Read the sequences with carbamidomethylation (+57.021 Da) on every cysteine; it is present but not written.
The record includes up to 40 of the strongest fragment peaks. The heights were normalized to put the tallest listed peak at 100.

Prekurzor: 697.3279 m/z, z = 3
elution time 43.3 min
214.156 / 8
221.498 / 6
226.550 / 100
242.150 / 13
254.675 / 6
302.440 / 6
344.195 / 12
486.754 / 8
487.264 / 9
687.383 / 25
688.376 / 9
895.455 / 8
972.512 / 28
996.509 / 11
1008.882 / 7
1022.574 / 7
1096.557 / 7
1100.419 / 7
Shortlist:
* QLTPDDADFDPSTPGEKTR (0.60)
Precursor neutral mass: 2088.962 Da
Peak labels: 214.156 a2 | 242.150 b2 | 344.195 y6++ | 486.754 y9++ | 687.383 y6 | 972.512 y9

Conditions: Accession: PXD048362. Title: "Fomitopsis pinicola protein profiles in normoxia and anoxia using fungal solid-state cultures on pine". The sample is from Fomitopsis pinicola. The protein sample was treated with trypsin for digestion. Analysis was carried out on Orbitrap Exploris 480.